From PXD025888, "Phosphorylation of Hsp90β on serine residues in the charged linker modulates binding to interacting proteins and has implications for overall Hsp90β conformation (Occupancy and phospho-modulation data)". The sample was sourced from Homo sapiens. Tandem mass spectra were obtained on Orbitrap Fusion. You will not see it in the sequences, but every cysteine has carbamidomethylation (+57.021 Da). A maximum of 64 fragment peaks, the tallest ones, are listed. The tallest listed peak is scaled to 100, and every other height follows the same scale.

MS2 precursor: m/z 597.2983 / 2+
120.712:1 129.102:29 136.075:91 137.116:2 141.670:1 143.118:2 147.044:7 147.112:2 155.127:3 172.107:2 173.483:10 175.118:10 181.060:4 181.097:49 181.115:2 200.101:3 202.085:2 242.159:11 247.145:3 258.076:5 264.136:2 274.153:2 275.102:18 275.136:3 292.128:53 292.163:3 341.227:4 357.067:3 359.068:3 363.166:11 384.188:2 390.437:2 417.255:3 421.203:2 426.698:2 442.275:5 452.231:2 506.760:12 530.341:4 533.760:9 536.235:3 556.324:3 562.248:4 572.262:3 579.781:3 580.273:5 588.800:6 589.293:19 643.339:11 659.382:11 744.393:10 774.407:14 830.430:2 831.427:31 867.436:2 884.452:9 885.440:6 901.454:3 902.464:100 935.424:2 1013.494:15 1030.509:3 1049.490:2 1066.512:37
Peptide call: YQASTSNTVSK[Label:13C(6)15N(2)]
Conf.: 0.99
Alternative assignments: nothing close
Mods: a heavy SILAC label on K11
Mass error: +0.4 ppm
Explained intensity: 57%
Cleavages seen: 7 of 10
Protein: Caveolae-associated protein 2 (CAVIN2, O95810)
Residues: 103-113
Taxon: Homo sapiens
Peaks accounted for:
902.464 y9
136.075 imm Y
292.128 b2
831.427 y8
275.102 b2-NH3
1013.494 y10-NH3
506.760 y10-H2O 2+
242.159 y2
363.166 b3
744.393 y7
884.452 y9-H2O
885.440 y9-NH3
442.275 y4
341.227 y3
155.127 y1
200.101 int(QA)
137.116 y1-H2O
202.085 int(SN)
264.136 a2
172.107 int(QA-CO)